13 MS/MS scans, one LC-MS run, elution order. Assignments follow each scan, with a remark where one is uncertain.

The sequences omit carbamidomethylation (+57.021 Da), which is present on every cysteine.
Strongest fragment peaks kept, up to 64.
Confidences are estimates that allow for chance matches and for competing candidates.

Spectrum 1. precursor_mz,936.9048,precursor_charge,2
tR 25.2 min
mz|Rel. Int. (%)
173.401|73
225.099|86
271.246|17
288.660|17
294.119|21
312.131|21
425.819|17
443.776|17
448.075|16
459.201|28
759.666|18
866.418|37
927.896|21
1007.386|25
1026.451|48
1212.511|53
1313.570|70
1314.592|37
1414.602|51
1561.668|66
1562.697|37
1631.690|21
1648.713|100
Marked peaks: y7 at 866.418 | y8 at 1026.451 | y10 at 1212.511 | y11 at 1313.570 | y12 at 1414.602 | y13 at 1561.668 | y14 at 1648.713 | b2 at 225.099 | b3 at 312.131 | b4 at 459.201 | b9 at 1007.386 | y14-NH3 at 1631.690 | b3-H2O at 294.119 | prec-H2O^2+ at 927.896
Peptide candidates:
* SHSFTTGQ[Deamidated]CPVMSYNR, probability 85%
Molecular formula: C78H117N23O27S2
Calculated mass: 1871.7931 Da
Matched intensity: 72%
Bonds covered: 7 of 15
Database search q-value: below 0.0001

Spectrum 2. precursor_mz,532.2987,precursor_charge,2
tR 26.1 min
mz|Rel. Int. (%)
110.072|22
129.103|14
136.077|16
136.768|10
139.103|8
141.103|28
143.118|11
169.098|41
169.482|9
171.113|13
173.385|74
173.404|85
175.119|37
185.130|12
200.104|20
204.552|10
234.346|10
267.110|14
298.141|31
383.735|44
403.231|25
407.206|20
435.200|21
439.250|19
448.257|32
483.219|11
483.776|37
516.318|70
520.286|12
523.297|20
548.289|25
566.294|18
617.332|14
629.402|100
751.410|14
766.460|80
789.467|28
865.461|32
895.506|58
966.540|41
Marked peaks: y1 at 175.119 | y3 at 403.231 | y4 at 516.318 | y5 at 629.402 | y6 at 766.460 | y6^2+ at 383.735 | y7 at 895.506 | y7^2+ at 448.257 | y8 at 966.540 | y8^2+ at 483.776 | b2 at 169.098 | b3 at 298.141 | b4 at 435.200 | b5 at 548.289 | y7-H2O^2+ at 439.250 | a2 at 141.103 | a4 at 407.206 | a5 at 520.286 | prec-H2O^2+ at 523.297 | internal EH at 267.110 | imm. H at 110.072
Peptide candidates:
* PAEHLLVER, probability 99%
Molecular formula: C47H78N14O14
Calculated mass: 1062.5822 Da
Matched intensity: 65%
Bonds covered: 7 of 8
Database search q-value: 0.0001

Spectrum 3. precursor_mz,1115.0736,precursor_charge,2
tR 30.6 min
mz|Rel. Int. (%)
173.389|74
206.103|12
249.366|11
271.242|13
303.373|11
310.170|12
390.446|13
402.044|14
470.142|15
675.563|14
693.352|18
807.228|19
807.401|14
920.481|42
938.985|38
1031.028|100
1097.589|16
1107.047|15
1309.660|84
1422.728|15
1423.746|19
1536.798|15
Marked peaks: y11 at 1097.589 | y13 at 1309.660 | y14 at 1422.728 | y15 at 1536.798 | y19^2+ at 938.985 | y21^2+ at 1031.028 | b8 at 693.352 | b9 at 807.401 | b10 at 920.481
Peptide candidates:
* PAPSPTAANLPDTTTAGAVSVYK, probability 90%
Molecular formula: C98H157N25O34
Calculated mass: 2228.1325 Da
Matched intensity: 59%
Bonds covered: 6 of 22
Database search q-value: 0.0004

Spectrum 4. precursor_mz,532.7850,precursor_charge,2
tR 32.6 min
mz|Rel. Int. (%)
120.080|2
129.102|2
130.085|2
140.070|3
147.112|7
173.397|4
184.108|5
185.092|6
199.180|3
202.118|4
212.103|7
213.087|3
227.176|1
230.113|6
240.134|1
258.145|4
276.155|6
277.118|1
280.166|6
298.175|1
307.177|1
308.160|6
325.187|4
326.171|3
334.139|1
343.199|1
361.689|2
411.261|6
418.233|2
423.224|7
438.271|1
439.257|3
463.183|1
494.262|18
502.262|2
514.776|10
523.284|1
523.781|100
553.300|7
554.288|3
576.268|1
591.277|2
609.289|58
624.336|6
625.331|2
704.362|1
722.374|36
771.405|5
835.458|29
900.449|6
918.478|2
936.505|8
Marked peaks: y1 at 147.112 | y2 at 276.155 | y3 at 423.224 | y4 at 494.262 | y5 at 609.289 | y6 at 722.374 | y6^2+ at 361.689 | y7 at 835.458 | y7^2+ at 418.233 | y8 at 936.505 | b2 at 230.113 | b3 at 343.199 | y1-H2O at 129.102 | y1-NH3 at 130.085 | y2-H2O at 258.145 | y5-H2O at 591.277 | y6-H2O at 704.362 | b2-H2O at 212.103 | b2-NH3 at 213.087 | b3-H2O at 325.187 | b3-NH3 at 326.171 | b4-H2O at 438.271 | b4-NH3 at 439.257 | b5-H2O at 553.300 | b5-NH3 at 554.288 | b6-H2O at 624.336 | b7-H2O at 771.405 | b8-H2O at 900.449 | a2 at 202.118 | prec-H2O^2+ at 523.781 | internal LI-CO at 199.180 | internal LI at 227.176 | internal FE at 277.118 | internal N[Deamidated]AF at 334.139 | internal N[Deamidated]AFE at 463.183 | imm. F at 120.080
Peptide candidates:
* QTLIN[Deamidated]AFEK, probability 99%
Molecular formula: C48H77N11O16
Calculated mass: 1063.5550 Da
Matched intensity: 86%
Bonds covered: 8 of 8
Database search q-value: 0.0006

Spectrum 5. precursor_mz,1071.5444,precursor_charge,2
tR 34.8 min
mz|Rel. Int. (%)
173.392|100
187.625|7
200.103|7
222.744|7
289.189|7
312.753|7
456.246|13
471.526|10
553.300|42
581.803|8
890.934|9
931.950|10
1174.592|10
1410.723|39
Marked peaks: y4 at 456.246 | y5 at 553.300 | y13 at 1410.723 | b2 at 200.103
Peptide candidates:
* AQITSTEPFLSGDLQPPPDK via the M+1 peak, probability 60%

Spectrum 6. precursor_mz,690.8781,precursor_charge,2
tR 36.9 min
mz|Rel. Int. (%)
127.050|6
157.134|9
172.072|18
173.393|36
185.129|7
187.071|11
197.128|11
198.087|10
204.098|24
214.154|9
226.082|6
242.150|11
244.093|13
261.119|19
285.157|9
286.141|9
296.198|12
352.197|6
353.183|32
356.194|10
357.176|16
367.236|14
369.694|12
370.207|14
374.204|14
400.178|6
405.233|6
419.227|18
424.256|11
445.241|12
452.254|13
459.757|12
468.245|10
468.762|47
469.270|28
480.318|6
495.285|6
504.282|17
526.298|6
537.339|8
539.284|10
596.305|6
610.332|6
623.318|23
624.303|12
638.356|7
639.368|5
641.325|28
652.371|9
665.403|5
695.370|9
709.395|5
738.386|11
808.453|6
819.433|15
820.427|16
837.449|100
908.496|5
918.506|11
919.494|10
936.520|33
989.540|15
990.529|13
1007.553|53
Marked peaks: y2 at 204.098 | y3 at 261.119 | y4 at 374.204 | y5 at 445.241 | b2 at 242.150 | b3 at 370.207 | b5 at 526.298 | b6 at 641.325 | b7 at 738.386 | b8 at 837.449 | b9 at 936.520 | b10 at 1007.553 | y2-NH3 at 187.071 | y3-NH3 at 244.093 | y4-H2O at 356.194 | y4-NH3 at 357.176 | b3-H2O at 352.197 | b3-NH3 at 353.183 | b4-NH3 at 452.254 | b6-H2O at 623.318 | b6-NH3 at 624.303 | b8-H2O at 819.433 | b8-NH3 at 820.427 | b9-H2O at 918.506 | b9-NH3 at 919.494 | b10-H2O at 989.540 | b10-NH3 at 990.529 | a2 at 214.154 | internal AI-CO at 157.134 | internal GN at 172.072 | internal AI at 185.129 | internal PV at 197.128 | internal QVG at 285.157 | internal PVV at 296.198 | internal PVVA at 367.236 | internal PVVAI at 480.318 | internal PVVAIG at 537.339
Peptide candidates:
* QLQVGDPVVAIGNA, probability 99%
Molecular formula: C60H101N17O20
Calculated mass: 1379.7409 Da
Matched intensity: 67%
Bonds covered: 10 of 13
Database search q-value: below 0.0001

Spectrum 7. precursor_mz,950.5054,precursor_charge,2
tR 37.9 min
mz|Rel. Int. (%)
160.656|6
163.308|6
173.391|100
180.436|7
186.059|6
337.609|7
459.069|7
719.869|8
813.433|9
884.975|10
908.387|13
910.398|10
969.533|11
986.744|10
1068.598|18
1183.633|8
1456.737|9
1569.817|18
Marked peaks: b7 at 813.433 | b9 at 969.533 | b10 at 1068.598 | b11 at 1183.633 | b14 at 1456.737 | b15 at 1569.817 | b14-H2O^2+ at 719.869
Peptide candidates:
* LRLESVDGVVDEGSIQAL, probability 90%
Molecular formula: C81H138N22O30
Calculated mass: 1898.9949 Da
Matched intensity: 31%
Bonds covered: 6 of 17
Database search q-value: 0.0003

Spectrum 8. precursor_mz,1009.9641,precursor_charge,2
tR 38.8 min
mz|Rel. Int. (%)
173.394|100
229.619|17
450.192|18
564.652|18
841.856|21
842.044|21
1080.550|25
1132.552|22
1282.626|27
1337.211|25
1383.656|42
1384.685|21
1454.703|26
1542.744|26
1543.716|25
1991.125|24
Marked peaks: y10 at 1080.550 | y12 at 1282.626 | y13 at 1383.656 | y14 at 1454.703
Peptide candidates:
* SGDAFSATSDGLVDSSDLFK, probability 60%

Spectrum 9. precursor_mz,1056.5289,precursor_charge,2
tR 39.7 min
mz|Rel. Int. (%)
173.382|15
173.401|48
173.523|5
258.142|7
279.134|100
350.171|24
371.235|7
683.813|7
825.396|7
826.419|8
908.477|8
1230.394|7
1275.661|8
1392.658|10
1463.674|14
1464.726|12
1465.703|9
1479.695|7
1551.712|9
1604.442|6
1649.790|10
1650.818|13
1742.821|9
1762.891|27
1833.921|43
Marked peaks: y2 at 279.134 | y3 at 350.171 | b4 at 371.235 | b12 at 1275.661 | b16 at 1649.790 | b16^2+ at 825.396 | b17 at 1762.891 | b18 at 1833.921
Peptide candidates:
* LGISPDDVEVLHSDTAIAPY, probability 90%
Molecular formula: C94H146N22O33
Calculated mass: 2111.0423 Da
Matched intensity: 54%
Bonds covered: 5 of 19
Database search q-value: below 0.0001

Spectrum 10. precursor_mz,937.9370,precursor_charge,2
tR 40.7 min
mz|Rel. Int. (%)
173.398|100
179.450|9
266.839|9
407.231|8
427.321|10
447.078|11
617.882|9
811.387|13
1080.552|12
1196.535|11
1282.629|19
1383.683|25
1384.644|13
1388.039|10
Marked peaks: y7 at 811.387 | y10 at 1080.552 | y12 at 1282.629 | y13 at 1383.683
Peptide candidates:
* DAFSATSDGLVDSSDLFK, probability 60%

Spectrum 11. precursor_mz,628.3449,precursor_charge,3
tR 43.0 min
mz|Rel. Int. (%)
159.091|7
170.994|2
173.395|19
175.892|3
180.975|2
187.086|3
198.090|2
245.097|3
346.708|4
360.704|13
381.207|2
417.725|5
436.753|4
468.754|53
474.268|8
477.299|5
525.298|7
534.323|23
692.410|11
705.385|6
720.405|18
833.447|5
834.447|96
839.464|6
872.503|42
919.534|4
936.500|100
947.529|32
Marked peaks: no assignments
Peptide candidates: unassigned

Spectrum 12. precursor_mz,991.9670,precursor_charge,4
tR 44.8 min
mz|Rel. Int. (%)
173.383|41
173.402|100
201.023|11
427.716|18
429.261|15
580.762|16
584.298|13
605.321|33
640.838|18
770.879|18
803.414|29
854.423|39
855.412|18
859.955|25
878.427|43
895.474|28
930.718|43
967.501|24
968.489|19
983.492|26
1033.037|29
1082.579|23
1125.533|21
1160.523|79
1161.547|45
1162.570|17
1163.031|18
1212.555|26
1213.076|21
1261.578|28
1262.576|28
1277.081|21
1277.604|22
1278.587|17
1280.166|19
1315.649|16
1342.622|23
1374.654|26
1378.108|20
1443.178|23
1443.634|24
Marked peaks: y10 at 1160.523 | y10^2+ at 580.762 | y11 at 1261.578 | y12 at 1374.654 | y20^2+ at 1163.031 | y21^2+ at 1212.555 | y22^2+ at 1277.081 | y23^2+ at 1342.622 | y24^2+ at 1378.108 | b8 at 854.423 | b8^2+ at 427.716 | b9 at 967.501 | b11^2+ at 605.321 | b12^2+ at 640.838 | b14^2+ at 770.879 | y11 isotope at 1262.576
Peptide candidates:
* IGHFAEAQILEAMEVDYIDESEVLTPADESYHVDK via the M+1 peak, probability 90%
Molecular formula: C175H263N41O62S
Calculated mass: 3962.8408 Da
Matched intensity: 39%
Bonds covered: 10 of 34
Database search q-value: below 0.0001

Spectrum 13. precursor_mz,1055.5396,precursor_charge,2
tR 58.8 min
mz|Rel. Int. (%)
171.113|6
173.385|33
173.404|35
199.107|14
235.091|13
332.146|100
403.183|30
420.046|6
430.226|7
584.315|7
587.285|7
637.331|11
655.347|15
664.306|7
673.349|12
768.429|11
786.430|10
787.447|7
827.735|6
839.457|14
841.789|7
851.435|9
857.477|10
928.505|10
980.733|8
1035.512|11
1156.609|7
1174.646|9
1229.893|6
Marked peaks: y2 at 235.091 | y3 at 332.146 | y4 at 403.183 | y10 at 1035.512 | b5 at 430.226 | b8 at 673.349 | b9 at 786.430 | b10 at 857.477 | b11 at 928.505 | b13 at 1174.646 | b7-H2O at 584.315 | b8-H2O at 655.347 | b9-H2O at 768.429 | b10-H2O at 839.457 | internal VA at 171.113 | internal PT at 199.107
Peptide candidates:
* SLSAAATAIAAFVGFTEVAPTD, probability 90%
Molecular formula: C95H148N22O32
Calculated mass: 2109.0630 Da
Matched intensity: 65%
Bonds covered: 10 of 21
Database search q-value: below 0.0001

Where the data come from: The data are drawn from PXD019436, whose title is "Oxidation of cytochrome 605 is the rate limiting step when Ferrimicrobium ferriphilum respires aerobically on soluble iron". The sample is from Ferrimicrobium acidiphilum DSM 19497. The sample: run type: fraction series; strain: DSM 19497; material: cells; fraction: basic reverse phase fraction 08. The digesting enzyme was trypsin. The instrument was Orbitrap Fusion, and the fragmentation method was HCD.